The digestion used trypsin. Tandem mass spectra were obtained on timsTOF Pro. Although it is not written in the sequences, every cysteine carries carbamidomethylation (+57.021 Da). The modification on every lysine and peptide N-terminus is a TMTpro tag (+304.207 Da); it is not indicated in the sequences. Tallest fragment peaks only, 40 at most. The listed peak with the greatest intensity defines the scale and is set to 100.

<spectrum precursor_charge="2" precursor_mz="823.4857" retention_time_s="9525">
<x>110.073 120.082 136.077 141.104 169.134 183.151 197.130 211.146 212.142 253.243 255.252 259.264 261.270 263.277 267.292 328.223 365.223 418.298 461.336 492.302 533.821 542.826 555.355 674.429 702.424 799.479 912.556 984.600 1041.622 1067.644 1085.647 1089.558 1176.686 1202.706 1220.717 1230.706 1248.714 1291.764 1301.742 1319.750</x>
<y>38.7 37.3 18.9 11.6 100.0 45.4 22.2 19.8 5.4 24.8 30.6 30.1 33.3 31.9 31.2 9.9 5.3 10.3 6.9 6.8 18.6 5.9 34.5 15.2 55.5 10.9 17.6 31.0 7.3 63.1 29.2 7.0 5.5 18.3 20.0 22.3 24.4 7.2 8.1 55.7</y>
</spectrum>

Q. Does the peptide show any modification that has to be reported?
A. No, none to report.

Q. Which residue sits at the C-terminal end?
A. Leucine or isoleucine [L/I].

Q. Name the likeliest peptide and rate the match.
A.
1) IHFPLATYAPVI | confident, 99%

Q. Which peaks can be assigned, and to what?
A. Imm-H = 110.073 | Imm-F = 120.082 | Imm-Y = 136.077 | y3 = 328.223 | b1 = 418.298 | b6 2+ = 492.302 | b7-H2O 2+ = 533.821 | b7 2+ = 542.826 | b2 = 555.355 | a3 = 674.429 | b3 = 702.424 | b4 = 799.479 | b5 = 912.556

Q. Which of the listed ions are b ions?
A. b1, b2, b3, b4, b5, b6 and b7.